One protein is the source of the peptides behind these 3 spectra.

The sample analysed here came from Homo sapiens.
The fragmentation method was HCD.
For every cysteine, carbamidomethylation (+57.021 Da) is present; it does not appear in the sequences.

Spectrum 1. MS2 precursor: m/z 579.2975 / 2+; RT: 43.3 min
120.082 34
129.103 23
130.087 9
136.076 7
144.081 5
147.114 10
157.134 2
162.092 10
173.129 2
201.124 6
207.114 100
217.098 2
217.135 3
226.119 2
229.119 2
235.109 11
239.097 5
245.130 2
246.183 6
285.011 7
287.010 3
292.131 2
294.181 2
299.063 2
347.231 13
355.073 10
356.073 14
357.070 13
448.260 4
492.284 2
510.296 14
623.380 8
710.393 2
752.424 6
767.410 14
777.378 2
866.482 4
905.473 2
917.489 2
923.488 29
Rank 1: SFGNEIYTVK (99%)
Ion assignments: 120.08 immonium F | 129.10 y1-H2O | 130.09 y1-NH3 | 136.08 immonium Y | 147.11 y1 | 173.13 TV-CO internal | 201.12 TV internal | 207.11 a2 | 217.10 b2-H2O | 235.11 b2 | 246.18 y2 | 292.13 b3 | 347.23 y3 | 492.28 y4-H2O | 510.30 y4 | 623.38 y5 | 752.42 y6 | 905.47 y8-H2O | 923.49 y8

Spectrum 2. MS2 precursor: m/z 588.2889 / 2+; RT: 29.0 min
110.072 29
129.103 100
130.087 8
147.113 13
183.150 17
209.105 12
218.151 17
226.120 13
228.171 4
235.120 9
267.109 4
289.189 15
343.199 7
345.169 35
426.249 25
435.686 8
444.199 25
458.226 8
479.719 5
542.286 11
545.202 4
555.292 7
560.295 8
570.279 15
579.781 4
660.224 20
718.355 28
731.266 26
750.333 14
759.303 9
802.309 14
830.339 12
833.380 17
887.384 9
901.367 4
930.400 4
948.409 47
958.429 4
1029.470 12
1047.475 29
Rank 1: KVDDYEHAAK (99%)
Ion assignments: 110.07 immonium H | 129.10 y1-H2O | 130.09 y1-NH3 | 147.11 y1 | 209.11 HA internal | 218.15 y2 | 228.17 b2 | 267.11 EH internal | 289.19 y3 | 343.20 b3 | 426.25 y4 | 435.69 b7-NH3^2+ | 444.20 b7^2+ | 458.23 b4 | 479.72 b8^2+ | 545.20 DYEH internal | 555.29 y5 | 579.78 precursor-NH3^2+ | 718.36 y6 | 750.33 b6 | 833.38 y7 | 887.38 b7 | 930.40 y8-H2O | 948.41 y8 | 958.43 b8 | 1029.47 b9 | 1047.48 y9

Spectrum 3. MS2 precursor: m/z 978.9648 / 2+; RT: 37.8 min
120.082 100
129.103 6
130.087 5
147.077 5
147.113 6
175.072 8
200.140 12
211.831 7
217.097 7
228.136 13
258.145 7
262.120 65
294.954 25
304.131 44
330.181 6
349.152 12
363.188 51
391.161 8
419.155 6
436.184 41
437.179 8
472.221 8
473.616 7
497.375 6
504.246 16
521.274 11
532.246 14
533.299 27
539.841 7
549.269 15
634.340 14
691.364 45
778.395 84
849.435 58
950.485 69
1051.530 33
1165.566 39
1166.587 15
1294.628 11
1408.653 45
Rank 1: SSFNINENTTASGTGLSEK (99%)
Ion assignments: 120.08 immonium F | 129.10 y1-H2O | 130.09 y1-NH3 | 147.08 a2 | 147.11 y1 | 175.07 b2 | 200.14 NI-CO internal | 228.14 NI internal | 258.15 y2-H2O | 262.12 FN internal | 304.13 b3-H2O | 349.15 SFN internal | 363.19 y3 | 419.16 b4-NH3 | 436.18 b4 | 521.27 a5 | 532.25 b5-NH3 | 533.30 y5 | 549.27 b5 | 634.34 y6 | 691.36 y7 | 778.40 y8 | 849.44 y9 | 950.49 y10 | 1051.53 y11 | 1165.57 y12 | 1294.63 y13 | 1408.65 y14

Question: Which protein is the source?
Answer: mRNA cap guanine-N(7) methyltransferase (RNMT, O43148).

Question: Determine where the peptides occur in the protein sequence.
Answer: SSFNINENTTASGTGLSEK (28-46), SFGNEIYTVK (335-344), KVDDYEHAAK (433-442).

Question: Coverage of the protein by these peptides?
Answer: 8% coverage, from 39 of 476 residues.